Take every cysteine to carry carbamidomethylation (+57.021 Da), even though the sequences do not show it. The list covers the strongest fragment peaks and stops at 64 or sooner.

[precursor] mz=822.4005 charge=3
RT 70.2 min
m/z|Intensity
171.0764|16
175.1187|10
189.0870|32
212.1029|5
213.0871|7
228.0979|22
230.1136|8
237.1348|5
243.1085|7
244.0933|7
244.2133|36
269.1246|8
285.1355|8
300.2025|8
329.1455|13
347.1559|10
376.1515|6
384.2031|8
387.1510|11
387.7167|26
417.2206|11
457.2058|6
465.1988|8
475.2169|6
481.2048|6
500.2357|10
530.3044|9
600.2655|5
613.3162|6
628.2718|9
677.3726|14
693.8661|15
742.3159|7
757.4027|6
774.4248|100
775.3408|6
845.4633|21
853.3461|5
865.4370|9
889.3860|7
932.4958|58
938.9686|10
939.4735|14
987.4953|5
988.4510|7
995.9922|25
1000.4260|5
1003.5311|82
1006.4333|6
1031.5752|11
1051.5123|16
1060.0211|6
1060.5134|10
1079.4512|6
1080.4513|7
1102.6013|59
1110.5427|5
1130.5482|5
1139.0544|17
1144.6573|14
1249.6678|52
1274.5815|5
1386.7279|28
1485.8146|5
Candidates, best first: {"STGTQNFDEVHFVASAPFINQR": "almost certain"}
Modifications: none; Chemical formula: C109H161N31O35; Monoisotopic mass: 2464.1771 Da; Matched intensity: 78%; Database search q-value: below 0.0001; Order taken from the database: S1-T2, D8-V10, N20-Q21
Assigned peaks: 171.0764 b2-H2O, 175.1187 y1, 189.0870 b2, 212.1029 internal-TQ-H2O, 228.0979 b3-H2O, 230.1136 internal-TQ, 237.1348 internal-VH, 243.1085 internal-QN, 285.1355 internal-HF, 329.1455 b4-H2O, 347.1559 b4, 384.2031 internal-VHF, 387.7167 y6++, 417.2206 y3, 457.2058 b5-H2O, 475.2169 b5, 481.2048 internal-DEVH, 530.3044 y4, 677.3726 y5, 693.8661 y12++, 757.4027 y6-NH3, 774.4248 y6, 845.4633 y7, 865.4370 y15++, 932.4958 y8, 938.9686 y16++, 939.4735 y16++ isotope, 995.9922 y17++, 1003.5311 y9, 1051.5123 y18-NH3++, 1060.0211 y18++, 1060.5134 y18++ isotope, 1102.6013 y10, 1110.5427 y19++, 1130.5482 y20-NH3++, 1139.0544 y20++, 1249.6678 y11, 1386.7279 y12

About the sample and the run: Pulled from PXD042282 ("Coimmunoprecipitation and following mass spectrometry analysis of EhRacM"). organism=Entamoeba histolytica HM-1:IMSS. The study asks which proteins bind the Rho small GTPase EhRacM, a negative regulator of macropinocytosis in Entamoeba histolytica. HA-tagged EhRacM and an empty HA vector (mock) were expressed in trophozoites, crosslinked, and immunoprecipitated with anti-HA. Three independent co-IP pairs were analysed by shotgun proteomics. Proteolysis was carried out with trypsin. The measurements were made on Orbitrap Fusion Lumos.